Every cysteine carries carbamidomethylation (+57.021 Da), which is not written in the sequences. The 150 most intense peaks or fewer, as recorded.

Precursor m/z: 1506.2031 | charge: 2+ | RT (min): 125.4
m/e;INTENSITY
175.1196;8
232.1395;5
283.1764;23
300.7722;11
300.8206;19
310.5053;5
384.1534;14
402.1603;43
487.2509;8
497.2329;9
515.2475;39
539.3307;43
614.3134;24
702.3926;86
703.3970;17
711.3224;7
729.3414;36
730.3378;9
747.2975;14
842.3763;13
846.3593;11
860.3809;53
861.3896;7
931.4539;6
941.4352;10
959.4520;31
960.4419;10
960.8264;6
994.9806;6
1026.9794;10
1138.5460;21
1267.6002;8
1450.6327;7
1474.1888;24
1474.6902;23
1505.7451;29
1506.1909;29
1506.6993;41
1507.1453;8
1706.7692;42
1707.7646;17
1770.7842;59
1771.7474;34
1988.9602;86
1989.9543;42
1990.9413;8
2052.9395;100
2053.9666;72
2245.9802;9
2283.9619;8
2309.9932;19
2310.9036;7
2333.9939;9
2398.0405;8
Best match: SGDAAIVDMVPGKPM(+15.99)CVESFSDYPPLGR
Assignment confidence: 90%
Could also be: none close
Elemental formula: C130H203N33O43S3; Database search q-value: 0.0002; Measured neutral mass: 3010.392 Da
Marked peaks: y1 (175.1196); y2 (232.1395); int(PGK) (283.1764); b5-H2O (384.1534); b5 (402.1603); a6 (487.2509); b6-H2O (497.2329); b6 (515.2475); y5 (539.3307); b7 (614.3134); y6 (702.3926); y6 iso1 (703.3970); b8-H2O (711.3224); b8 (729.3414); b9-H2O (842.3763); b9 (860.3809); b9 iso1 (861.3896); a10 (931.4539); b10-H2O (941.4352); b10 (959.4520); y18-CH4SO^2 (994.9806); y18^2 (1026.9794); y10 (1138.5460); y11 (1267.6002); parent^2 (1506.1909); parent^2 iso1 (1506.6993); y15 (1770.7842); y18-CH4SO (1988.9602); y18-CH4SO iso1 (1989.9543); y18-CH4SO iso2 (1990.9413); y18 (2052.9395); b22 (2309.9932)

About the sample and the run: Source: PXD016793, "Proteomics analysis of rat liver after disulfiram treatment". The sample was taken from Rattus norvegicus. The sample: strain: Sprague-Dawley; material: liver; treatment: disulfiram; dose: 100 mg/kg body weight; medium: standard diet; time: 12 weeks. Digest: trypsin. Acquired on Q Exactive with HCD.